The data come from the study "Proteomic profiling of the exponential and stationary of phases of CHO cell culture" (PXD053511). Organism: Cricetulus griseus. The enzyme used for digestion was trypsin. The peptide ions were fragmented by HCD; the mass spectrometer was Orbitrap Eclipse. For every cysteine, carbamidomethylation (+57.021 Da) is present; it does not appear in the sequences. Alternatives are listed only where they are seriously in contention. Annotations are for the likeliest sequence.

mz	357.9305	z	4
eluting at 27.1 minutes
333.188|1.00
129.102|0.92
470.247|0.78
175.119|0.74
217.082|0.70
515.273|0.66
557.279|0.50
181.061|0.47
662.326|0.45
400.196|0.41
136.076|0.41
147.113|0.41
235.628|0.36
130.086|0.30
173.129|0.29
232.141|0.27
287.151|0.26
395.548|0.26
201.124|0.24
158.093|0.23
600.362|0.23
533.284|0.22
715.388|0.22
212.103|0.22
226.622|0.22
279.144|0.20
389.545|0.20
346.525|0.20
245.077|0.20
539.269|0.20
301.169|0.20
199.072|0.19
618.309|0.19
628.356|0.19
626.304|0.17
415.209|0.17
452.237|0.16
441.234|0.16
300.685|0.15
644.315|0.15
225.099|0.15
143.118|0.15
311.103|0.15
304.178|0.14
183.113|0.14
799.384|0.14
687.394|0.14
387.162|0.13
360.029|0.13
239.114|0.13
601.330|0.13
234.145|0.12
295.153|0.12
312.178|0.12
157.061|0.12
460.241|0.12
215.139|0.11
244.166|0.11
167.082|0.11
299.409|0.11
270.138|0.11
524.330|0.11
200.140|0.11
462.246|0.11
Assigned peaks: 175.119 y1 | 232.141 y2 | 333.188 y3 | 470.247 y4 | 235.628 y4^2 | 557.279 y5 | 279.144 y5^2 | 441.234 y8^2 | 346.525 y9^3 | 395.548 y10^3 | 245.077 b2 | 158.093 y1-NH3 | 452.237 y4-H2O | 226.622 y4-H2O^2 | 539.269 y5-H2O | 270.138 y5-H2O^2 | 217.082 a2 | 515.273 int(FRPN)
Putative peptide: DEFRPNLSHTGR [99%]
Modifications: none
Chemical formula: C60H93N21O20
Intensity explained: 42%
Cleavages seen: 8 of 11
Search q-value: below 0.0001
Observed mass: 1427.693 Da
Order taken from the database: D1-E2, P5-L7